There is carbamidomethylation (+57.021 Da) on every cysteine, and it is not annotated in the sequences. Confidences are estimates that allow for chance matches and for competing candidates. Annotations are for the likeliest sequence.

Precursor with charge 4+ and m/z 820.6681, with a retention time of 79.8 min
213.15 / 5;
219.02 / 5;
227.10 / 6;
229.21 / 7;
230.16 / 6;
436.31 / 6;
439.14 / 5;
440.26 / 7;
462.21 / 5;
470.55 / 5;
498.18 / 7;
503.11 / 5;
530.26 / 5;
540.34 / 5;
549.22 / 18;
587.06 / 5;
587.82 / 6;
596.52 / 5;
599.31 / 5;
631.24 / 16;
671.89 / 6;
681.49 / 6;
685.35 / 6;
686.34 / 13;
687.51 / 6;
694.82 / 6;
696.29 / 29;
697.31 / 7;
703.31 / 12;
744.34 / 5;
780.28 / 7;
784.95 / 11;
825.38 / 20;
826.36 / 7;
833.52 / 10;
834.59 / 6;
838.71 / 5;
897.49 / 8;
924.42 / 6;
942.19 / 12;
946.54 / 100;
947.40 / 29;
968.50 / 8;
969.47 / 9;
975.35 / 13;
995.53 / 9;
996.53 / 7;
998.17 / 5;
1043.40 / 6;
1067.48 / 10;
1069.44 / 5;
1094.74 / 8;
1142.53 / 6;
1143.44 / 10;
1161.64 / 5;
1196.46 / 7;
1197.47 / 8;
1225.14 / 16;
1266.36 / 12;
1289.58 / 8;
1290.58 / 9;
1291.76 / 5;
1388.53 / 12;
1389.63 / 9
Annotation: 946.54 is y18(2+); 696.29 is y6; 825.38 is y7; 549.22 is y5; 1225.14 is y23(2+); 631.24 is y18(3+); 686.34 is b7-NH3; 942.19 is y26(3+); 1388.53 is b13; 1266.36 is y12; 703.31 is b7; 784.95 is y22(3+); 833.52 is y16(2+); 1143.44 is b22(2+); 1389.63 is b13 13C; 995.53 is y9; 1289.58 is b12; 498.18 is y9(2+); 826.36 is y7 13C; 697.31 is y6 13C; 694.82 is b13(2+); 687.51 is b7-NH3 13C; 1043.40 is b10; 685.35 is b7-H2O; 1142.53 is b11; 924.42 is y8; 439.14 is b5-H2O; 462.21 is y4
Plausible peptides:
1. GATQVFVKPDVFVPEEAAKGDVAVEFSSAER [firm]
Modified residues: none
Calculated mass: 3278.6459 Da
Intensity explained: 60%
Bond coverage: 16 of 30
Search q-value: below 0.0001
From protein: Copper amine oxidase domain protein (HMPREF0389_01546, D6GTV7)
Taxon: Filifactor alocis
Neutral mass: 3278.643 Da
Stretches of unproven order: G1-V5, F6-V7, P14-E15, E16-K19, G20-V22, S28-R31

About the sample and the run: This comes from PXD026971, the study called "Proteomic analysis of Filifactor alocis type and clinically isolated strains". Sample from Filifactor alocis. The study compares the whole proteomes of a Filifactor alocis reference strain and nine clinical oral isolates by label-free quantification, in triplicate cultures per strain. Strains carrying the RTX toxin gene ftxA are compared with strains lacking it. Proteins were digested with trypsin. Instrument: Orbitrap Fusion (fragmentation by HCD). Low-resolution MS/MS; allow 0.5 m/z on fragment masses.